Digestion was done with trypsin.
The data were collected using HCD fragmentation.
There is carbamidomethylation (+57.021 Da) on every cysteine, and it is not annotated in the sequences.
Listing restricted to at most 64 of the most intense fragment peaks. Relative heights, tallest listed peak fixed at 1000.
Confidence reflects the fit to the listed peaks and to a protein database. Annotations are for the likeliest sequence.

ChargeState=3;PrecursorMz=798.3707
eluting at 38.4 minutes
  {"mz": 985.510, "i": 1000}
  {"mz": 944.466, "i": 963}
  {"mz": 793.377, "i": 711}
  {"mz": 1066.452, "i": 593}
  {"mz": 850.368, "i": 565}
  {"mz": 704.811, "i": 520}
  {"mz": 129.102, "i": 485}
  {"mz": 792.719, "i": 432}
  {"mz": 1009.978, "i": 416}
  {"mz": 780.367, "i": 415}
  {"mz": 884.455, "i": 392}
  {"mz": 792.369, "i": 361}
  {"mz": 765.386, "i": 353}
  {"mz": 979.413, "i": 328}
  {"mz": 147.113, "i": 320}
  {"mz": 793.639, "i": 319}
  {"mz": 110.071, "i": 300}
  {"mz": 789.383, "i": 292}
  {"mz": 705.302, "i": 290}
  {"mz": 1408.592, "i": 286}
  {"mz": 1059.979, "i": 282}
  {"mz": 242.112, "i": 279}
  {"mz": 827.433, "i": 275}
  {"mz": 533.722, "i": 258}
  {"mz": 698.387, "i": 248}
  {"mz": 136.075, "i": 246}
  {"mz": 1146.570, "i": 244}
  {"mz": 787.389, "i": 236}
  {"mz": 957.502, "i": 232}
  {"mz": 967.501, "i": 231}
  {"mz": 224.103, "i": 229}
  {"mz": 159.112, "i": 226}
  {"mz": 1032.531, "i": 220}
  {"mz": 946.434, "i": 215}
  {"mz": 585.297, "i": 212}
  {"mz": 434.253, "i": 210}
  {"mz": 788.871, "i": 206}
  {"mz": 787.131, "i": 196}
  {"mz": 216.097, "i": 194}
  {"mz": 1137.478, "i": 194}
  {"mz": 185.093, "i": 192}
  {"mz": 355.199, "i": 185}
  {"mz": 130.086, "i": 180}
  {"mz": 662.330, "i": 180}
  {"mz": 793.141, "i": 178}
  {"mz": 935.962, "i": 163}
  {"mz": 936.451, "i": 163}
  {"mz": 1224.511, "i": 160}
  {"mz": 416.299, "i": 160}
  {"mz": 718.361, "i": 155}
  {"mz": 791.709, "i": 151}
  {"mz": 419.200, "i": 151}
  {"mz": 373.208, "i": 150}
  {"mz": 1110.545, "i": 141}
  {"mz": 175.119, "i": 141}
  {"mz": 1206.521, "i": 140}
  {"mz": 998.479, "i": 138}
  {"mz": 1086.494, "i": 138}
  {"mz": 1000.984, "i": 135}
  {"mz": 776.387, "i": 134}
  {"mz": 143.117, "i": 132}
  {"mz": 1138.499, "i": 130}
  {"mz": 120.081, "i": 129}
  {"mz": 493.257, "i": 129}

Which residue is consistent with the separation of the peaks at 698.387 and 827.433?
Delta = 129.046; match: glutamate (E) (residue mass 129.043).

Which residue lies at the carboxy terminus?
Lysine, K.

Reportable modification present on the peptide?
Negative.

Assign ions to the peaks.
129.102 [y1-H2O]; 130.086 [y1-NH3]; 147.113 [y1]; 434.253 [y3]; 493.257 [b8 2+]; 533.722 [y9 2+]; 585.297 [b10 2+]; 698.387 [b5]; 704.811 [y13 2+]; 792.369 [precursor-H2O 3+]; 827.433 [b6]; 850.368 [y7]; 884.455 [b7]; 967.501 [b8-H2O]; 979.413 [y8]; 985.510 [b8]; 1066.452 [y9]; 1137.478 [y10]; 1206.521 [y11-H2O]; 1224.511 [y11]; 1408.592 [y13]

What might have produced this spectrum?
ERWLLEGTPSSASEGDEDMRK - 99%

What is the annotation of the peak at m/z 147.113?
That peak, m/z 147.113, is y1: the last residue (K), charge 1+.